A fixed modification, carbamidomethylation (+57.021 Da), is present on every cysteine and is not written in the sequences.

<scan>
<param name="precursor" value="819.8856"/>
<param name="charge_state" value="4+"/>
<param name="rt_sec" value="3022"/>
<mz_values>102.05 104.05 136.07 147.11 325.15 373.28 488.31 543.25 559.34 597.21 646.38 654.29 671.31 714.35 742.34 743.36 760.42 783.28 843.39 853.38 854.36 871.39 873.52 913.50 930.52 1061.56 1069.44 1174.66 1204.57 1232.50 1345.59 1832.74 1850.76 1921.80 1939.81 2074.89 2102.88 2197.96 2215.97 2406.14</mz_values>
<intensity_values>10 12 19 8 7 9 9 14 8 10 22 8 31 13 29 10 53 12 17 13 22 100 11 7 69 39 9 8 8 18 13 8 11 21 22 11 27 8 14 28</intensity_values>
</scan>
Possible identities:
1) QREEQAEPD[-18.0106]GTEDADKSAYLMGLNSADLLK (10%)
2) QREEQAEPDGTED[-18.0106]ADKSAYLMGLNSADLLK (10%)
3) QREEQAEPDGTEDAD[-18.0106]KSAYLMGLNSADLLK (10%)
4) QREEQAEPDGTEDADKS[-18.0106]AYLMGLNSADLLK (5%)
Ion assignments (best match): 102.05 -> imm(E), 104.05 -> imm(M), 373.28 -> y3, 488.31 -> y4, 543.25 -> b4, 559.34 -> y5, 597.21 -> int(PD[-18.0106]GTED), 646.38 -> y6, 671.31 -> b5, 714.35 -> a6, 742.34 -> b6, 760.42 -> y7, 843.39 -> a7, 853.38 -> b7-H2O, 854.36 -> b7-NH3, 871.39 -> b7, 913.50 -> y9-NH3, 930.52 -> y9, 1061.56 -> y10, 1850.76 -> b17-H2O, 1921.80 -> b18-H2O, 1939.81 -> b18, 2074.89 -> a19, 2102.88 -> b19, 2197.96 -> b20-H2O, 2215.97 -> b20, 2406.14 -> y23

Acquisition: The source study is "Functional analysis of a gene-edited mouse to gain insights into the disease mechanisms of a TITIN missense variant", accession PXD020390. Source species: Mus musculus. Conditions of this sample: material: heart. Peptides were generated by digestion with trypsin. Instrument: Q Exactive.